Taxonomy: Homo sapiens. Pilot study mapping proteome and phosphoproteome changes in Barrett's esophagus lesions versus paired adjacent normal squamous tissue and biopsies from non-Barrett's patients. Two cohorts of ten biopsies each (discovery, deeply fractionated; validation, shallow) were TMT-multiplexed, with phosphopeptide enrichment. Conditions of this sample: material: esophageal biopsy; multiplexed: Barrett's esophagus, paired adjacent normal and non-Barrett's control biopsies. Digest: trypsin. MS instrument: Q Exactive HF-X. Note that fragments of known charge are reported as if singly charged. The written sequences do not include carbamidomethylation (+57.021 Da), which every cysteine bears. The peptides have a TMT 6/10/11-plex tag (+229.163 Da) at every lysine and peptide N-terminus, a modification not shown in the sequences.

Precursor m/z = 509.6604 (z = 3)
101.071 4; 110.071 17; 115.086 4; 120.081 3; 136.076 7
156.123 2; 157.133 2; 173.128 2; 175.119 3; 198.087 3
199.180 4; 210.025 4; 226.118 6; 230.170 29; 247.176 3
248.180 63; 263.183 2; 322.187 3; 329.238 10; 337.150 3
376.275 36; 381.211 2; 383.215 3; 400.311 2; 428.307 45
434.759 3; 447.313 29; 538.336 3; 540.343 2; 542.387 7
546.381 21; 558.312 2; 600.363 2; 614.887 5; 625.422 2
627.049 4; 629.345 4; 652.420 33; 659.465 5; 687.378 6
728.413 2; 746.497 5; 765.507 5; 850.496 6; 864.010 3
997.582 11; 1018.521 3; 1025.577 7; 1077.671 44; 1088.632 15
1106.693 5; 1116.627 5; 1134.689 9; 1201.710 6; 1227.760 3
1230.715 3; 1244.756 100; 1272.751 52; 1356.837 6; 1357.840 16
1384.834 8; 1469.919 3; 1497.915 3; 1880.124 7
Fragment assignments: 376.275 is y1, 447.313 is y2, 546.381 is y3, 659.465 is y4, 746.497 is y5, 329.238 is b1, 428.307 is b2, 850.496 is b6-18, 400.311 is a2, 101.071 is immonium Q, 230.170 is cleaved tag
Suggested sequence: VVPQQSLVAK, probability 99%
Mods: only the fixed ones
Monoisotopic mass: 1525.9598 Da
Error: -0.3 ppm
Matched intensity: 27%
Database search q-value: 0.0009
Source protein: Prominin-2 (PROM2, Q8N271)
Stretches of unproven order: P3-Q5